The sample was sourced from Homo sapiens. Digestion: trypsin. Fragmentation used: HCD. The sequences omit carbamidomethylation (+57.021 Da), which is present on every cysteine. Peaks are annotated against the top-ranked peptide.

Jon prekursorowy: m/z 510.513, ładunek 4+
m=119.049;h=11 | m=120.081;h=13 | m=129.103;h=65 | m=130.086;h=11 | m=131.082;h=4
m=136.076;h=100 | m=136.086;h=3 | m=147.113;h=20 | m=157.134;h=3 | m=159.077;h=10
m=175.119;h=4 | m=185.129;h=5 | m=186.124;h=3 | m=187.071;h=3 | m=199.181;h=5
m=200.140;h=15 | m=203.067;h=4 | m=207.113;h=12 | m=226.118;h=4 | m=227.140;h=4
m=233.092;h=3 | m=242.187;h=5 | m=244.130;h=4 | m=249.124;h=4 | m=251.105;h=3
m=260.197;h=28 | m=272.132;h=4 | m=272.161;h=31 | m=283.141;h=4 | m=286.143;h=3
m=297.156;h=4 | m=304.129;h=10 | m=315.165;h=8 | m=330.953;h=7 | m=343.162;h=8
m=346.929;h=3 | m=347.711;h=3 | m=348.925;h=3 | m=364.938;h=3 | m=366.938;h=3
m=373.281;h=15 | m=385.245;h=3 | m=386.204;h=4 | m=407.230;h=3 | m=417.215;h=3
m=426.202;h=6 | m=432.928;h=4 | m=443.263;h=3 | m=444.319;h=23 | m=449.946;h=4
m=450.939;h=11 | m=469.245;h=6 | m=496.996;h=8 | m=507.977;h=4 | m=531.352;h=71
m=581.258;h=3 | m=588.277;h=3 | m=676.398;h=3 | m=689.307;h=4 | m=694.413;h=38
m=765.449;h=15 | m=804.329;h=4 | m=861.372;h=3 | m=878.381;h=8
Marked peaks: 147.11 -> y1, 260.20 -> y2, 373.28 -> y3, 444.32 -> y4, 531.35 -> y5, 694.41 -> y6, 347.71 -> y6++, 765.45 -> y7, 200.14 -> b2, 315.17 -> b3, 386.20 -> b4, 244.13 -> b5++, 689.31 -> b7, 804.33 -> b8, 581.26 -> b12++, 129.10 -> y1-H2O, 130.09 -> y1-NH3, 242.19 -> y2-H2O, 676.40 -> y6-H2O, 297.16 -> b3-H2O, 469.25 -> b5-H2O, 131.08 -> internal SA-CO, 157.13 -> internal LA-CO, 159.08 -> internal SA, 185.13 -> internal LA, 186.12 -> internal GK, 187.07 -> internal DA, 203.07 -> internal SD, 233.09 -> internal YS-H2O, 251.11 -> internal YS, 272.16 -> internal SAL, 385.25 -> internal SALL, 136.08 -> imm(Y)
Peptide: AKDATSDN[+0.9840]GKDGLAYSALLK
Assignment confidence: very strong, 99%
Alternatives: none found
Intensity explained: 76%
Bond coverage: 14 of 19
Protein match: Fizzy-related protein homolog (FZR1, Q9UM11)
Protein positions: 77-96
Taxon: Homo sapiens